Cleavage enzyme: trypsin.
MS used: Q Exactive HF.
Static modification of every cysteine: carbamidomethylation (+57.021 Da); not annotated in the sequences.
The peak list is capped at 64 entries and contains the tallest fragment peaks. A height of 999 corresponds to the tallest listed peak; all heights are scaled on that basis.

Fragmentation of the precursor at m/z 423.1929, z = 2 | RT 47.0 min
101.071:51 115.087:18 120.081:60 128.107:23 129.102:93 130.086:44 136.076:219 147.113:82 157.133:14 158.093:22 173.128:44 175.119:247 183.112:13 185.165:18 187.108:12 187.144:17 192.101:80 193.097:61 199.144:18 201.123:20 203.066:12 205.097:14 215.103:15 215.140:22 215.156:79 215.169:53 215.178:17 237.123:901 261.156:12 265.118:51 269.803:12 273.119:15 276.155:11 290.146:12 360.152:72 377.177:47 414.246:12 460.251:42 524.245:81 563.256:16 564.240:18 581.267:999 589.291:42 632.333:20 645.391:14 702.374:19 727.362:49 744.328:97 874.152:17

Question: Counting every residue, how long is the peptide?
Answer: Peptide length = 7 residues.

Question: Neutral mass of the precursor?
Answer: 844.371 Da, i.e. (m/z − 1.00728) × 2.

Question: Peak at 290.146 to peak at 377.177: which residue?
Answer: Here the gap is 87.031, a match for serine (S) with its residue mass of 87.032.

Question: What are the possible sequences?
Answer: TYGFSDR (secure, 99%)

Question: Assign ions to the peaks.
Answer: {"120.081": "F immonium", "136.076": "Y immonium", "158.093": "y1-NH3", "175.119": "y1", "203.066": "int. SD", "205.097": "int. GF", "237.123": "a2", "265.118": "b2", "273.119": "y2-NH3", "290.146": "y2", "360.152": "y3-NH3", "377.177": "y3", "524.245": "y4", "563.256": "y5-H2O", "564.240": "y5-NH3", "581.267": "y5", "744.328": "y6"}